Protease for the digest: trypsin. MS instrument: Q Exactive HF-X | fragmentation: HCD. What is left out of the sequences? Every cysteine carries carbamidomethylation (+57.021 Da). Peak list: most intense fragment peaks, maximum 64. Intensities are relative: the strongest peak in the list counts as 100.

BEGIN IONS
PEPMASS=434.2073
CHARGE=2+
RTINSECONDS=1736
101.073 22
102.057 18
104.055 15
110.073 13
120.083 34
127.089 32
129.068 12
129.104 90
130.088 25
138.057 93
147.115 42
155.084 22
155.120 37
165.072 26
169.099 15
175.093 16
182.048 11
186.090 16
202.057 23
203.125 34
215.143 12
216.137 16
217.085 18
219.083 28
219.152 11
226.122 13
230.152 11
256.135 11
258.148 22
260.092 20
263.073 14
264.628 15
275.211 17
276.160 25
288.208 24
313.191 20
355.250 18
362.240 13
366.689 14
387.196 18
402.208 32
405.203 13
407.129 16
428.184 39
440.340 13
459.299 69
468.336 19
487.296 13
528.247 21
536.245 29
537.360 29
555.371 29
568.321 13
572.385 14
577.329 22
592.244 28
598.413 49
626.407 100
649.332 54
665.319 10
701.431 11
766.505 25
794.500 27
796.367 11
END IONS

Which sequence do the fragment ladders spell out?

The precursor's neutral mass is 866.400 Da, given m/z 434.2073 and charge 2+.

The y series goes from the C-terminus, and its starting value is water plus a proton (19.018):
y1 147.115: +128.097 = K
y2 276.160: +129.045 = E
y3 405.203: +129.043 = E
y4 536.245: +131.042 = M
y5 649.332: +113.087 = L/I
y6 796.367: +147.035 = M(+15.99)
What is left from the last y ion to MH+: 71.04 = A

AM(+15.99)LMEEK, calculated mass 866.388 Da, is the peptide that was matched. The ladders do not distinguish L from I.

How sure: confident, 99%
Explained peaks:
  147.12 y1
  276.16 y2
  405.20 y3
  536.25 y4
  649.33 y5
  796.37 y6
  219.08 b2
  129.10 y1-H2O
  130.09 y1-NH3
  258.15 y2-H2O
  387.20 y3-H2O
  155.08 b2-CH4SO
  402.21 precursor-CH4SO 2+
  102.06 Imm-E
  104.06 Imm-M